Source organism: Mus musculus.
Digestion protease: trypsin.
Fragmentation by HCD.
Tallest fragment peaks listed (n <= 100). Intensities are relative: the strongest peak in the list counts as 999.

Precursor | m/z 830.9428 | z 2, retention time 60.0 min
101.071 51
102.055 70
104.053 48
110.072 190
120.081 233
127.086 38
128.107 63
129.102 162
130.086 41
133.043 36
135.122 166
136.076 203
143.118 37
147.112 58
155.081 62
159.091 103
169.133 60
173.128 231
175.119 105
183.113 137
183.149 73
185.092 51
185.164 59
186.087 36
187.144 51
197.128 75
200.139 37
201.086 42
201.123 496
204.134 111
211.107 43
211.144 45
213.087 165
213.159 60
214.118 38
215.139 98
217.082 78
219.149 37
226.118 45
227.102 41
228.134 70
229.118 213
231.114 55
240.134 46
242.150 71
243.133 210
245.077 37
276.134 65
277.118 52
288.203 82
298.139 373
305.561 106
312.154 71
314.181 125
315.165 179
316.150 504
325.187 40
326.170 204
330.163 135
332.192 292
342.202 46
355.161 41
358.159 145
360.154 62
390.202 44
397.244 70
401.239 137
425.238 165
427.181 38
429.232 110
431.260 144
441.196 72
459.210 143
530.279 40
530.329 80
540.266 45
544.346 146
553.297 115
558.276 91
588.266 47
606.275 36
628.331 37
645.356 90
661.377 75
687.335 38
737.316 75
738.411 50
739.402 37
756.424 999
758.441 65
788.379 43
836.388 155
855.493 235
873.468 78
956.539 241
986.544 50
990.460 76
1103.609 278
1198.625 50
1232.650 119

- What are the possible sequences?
  VTDLEFTVPDLVQGK
Chance of being right: 99%

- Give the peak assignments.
  147.112 -> y_1 | 204.134 -> y_2 | 332.192 -> y_3 | 431.260 -> y_4 | 544.346 -> y_5 | 756.424 -> y_7 | 855.493 -> y_8 | 956.539 -> y_9 | 1103.609 -> y_10 | 1232.650 -> y_11 | 201.123 -> b_2 | 316.150 -> b_3 | 429.232 -> b_4 | 558.276 -> b_5 | 129.102 -> y_1-H2O | 130.086 -> y_1-NH3 | 314.181 -> y_3-H2O | 315.165 -> y_3-NH3 | 738.411 -> y_7-H2O | 739.402 -> y_7-NH3 | 183.113 -> b_2-H2O | 298.139 -> b_3-H2O | 540.266 -> b_5-H2O | 687.335 -> b_6-H2O | 788.379 -> b_7-H2O | 173.128 -> a_2 | 401.239 -> a_4 | 530.279 -> a_5 | 169.133 -> int(VP-CO) | 185.092 -> int(PD-CO) | 185.164 -> int(LV-CO) | 186.087 -> int(QG) | 197.128 -> int(VP) | 200.139 -> int(VQ-CO) | 213.087 -> int(PD) | 213.159 -> int(LV) | 215.139 -> int(LE-CO) | 217.082 -> int(TD) | 228.134 -> int(VQ) | 229.118 -> int(DL) | 243.133 -> int(LE) | 277.118 -> int(EF) | 312.154 -> int(VPD) | 326.170 -> int(PDL) | 330.163 -> int(TDL) | 358.159 -> int(DLE) | 390.202 -> int(LEF) | 425.238 -> int(VPDL) | 459.210 -> int(TDLE) | 553.297 -> int(PDLVQ) | 101.071 -> imm Q | 102.055 -> imm E | 120.081 -> imm F

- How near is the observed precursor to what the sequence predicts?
  -0.5 ppm, based on a calculated m/z of 830.9433.

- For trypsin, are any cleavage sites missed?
  Count: 0.